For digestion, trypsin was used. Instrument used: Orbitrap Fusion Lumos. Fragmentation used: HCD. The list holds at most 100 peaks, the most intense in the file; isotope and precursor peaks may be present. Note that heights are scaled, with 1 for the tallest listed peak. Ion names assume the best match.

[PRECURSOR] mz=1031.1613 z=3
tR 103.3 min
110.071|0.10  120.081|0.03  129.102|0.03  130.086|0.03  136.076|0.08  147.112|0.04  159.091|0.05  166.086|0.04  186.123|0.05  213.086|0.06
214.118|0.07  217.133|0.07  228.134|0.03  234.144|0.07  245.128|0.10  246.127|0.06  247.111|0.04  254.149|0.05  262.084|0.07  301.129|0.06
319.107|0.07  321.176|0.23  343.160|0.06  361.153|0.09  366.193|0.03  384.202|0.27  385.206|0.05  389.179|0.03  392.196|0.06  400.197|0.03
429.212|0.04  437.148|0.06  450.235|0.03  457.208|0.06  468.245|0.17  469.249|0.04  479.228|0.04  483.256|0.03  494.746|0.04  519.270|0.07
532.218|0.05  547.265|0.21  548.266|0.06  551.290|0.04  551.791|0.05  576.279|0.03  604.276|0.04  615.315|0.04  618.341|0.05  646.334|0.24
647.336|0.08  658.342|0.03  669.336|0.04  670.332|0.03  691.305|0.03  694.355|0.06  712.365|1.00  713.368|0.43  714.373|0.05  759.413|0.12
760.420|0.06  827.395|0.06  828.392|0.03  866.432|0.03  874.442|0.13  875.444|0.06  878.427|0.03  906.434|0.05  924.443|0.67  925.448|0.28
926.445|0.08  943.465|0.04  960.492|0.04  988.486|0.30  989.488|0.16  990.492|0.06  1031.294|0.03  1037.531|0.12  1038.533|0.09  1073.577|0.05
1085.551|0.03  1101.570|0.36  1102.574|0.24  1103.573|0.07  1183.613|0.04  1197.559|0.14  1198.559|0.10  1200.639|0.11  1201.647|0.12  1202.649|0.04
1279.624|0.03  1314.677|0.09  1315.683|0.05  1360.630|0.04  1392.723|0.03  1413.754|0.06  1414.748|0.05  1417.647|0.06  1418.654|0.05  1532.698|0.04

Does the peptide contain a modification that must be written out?
Yes, namely oxidation on M13 and carbamidomethylation on C17.

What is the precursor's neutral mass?
Mass (neutral) 3090.462 Da, computed as (m/z − 1.00728) × 3.

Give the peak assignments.
147.112 → y1 +K
234.144 → y2 +S
321.176 → y3 +S
468.245 → y4 +F
615.315 → y5 +F
712.365 → y6 +P
827.395 → y7 +D
924.443 → y8 +P
1037.531 → y9 +L
519.270 → y9++
1197.559 → y10 +C[+57.0215]
1360.630 → y11 +Y
1417.647 → y12 +G
384.202 → b3 +VFH
547.265 → b4 +Y
646.334 → b5 +V
759.413 → b6 +L
874.442 → b7 +D
988.486 → b8 +N
494.746 → b8++
1101.570 → b9 +L
551.290 → b9++
1200.639 → b10 +V
1314.677 → b11 +N
1413.754 → b12 +V
866.432 → b15++ +M[+15.9949]NG
129.102 → y1-H2O
130.086 → y1-NH3
450.235 → y4-H2O
694.355 → y6-H2O
906.434 → y8-H2O
366.193 → b3-H2O
1183.613 → b10-NH3
618.341 → a5
960.492 → a8
1073.577 → a9
186.123 → int. VN-CO
213.086 → int. PD
214.118 → int. VN
217.133 → int. PF-CO
228.134 → int. NL
245.128 → int. PF
247.111 → int. VM[+15.9949]
262.084 → int. M[+15.9949]N
301.129 → int. HY
319.107 → int. M[+15.9949]NG
343.160 → int. LDN
361.153 → int. NVM[+15.9949]
392.196 → int. PFF
400.197 → int. HYV
457.208 → int. PDPF
479.228 → int. PFFS
604.276 → int. PDPFF
691.305 → int. PDPFFS
110.071 → imm. H
120.081 → imm. F
136.076 → imm. Y
385.206 → b3 M+1
469.249 → y4 M+1
548.266 → b4 M+1
647.336 → b5 M+1
713.368 → y6 M+1
714.373 → y6 M+2
760.420 → b6 M+1
828.392 → y7 M+1
875.444 → b7 M+1
925.448 → y8 M+1
926.445 → y8 M+2
989.488 → b8 M+1
990.492 → b8 M+2
1038.533 → y9 M+1
1102.574 → b9 M+1
1103.573 → b9 M+2
1198.559 → y10 M+1
1201.647 → b10 M+1
1202.649 → b10 M+2
1315.683 → b11 M+1
1414.748 → b12 M+1
1418.654 → y12 M+1

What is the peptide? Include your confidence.
1) VFHYVLDNLVNVM[+15.9949]NGYC[+57.0215]LPDPFFSSK (confidence 99%)

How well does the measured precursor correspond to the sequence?
theoretical_mz=1031.1613; error=0.0 ppm.

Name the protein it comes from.
Acetyl-CoA carboxylase 1 (ACACA, Q13085), residues 852 to 877.

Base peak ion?
m/z 712.365 = y6; the last 6 residues (PFFSSK), charge 1+.

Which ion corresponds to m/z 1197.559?
The signal at m/z 1197.559 is annotated y10: the last 10 residues (CLPDPFFSSK), charge 1+.